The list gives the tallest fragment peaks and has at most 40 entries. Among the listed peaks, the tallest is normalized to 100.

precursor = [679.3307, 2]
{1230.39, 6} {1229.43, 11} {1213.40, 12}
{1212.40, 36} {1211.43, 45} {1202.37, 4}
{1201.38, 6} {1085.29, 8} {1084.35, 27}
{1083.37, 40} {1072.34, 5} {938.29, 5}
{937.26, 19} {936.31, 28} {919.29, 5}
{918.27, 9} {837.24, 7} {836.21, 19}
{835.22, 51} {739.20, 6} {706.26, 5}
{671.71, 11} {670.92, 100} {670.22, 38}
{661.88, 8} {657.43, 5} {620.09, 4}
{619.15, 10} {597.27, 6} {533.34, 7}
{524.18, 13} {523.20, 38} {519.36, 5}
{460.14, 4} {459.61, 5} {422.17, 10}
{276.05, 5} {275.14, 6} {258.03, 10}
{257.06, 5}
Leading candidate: GHGTLGESPMPFK
Match probability: 50%
Next best: something else [50%]
Measured neutral mass: 1356.647 Da
Peak identities:
835.22  y(7)
1211.43  b(12)
670.22  prec-H2O++
523.20  b(6)
1212.40  b(12) isotope
524.18  b(6) isotope
619.15  y(5)
739.20  b(8)
706.26  y(6)
620.09  y(5) isotope

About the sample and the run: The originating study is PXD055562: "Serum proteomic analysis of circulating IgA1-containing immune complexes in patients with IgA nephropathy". The sample was obtained from Homo sapiens. Sample details: material: blood serum; extract: IgA1 immune complex fraction. Protein cleavage by trypsin. The instrument used was LTQ Orbitrap Velos. Low-resolution MS/MS; allow 0.5 m/z on fragment masses.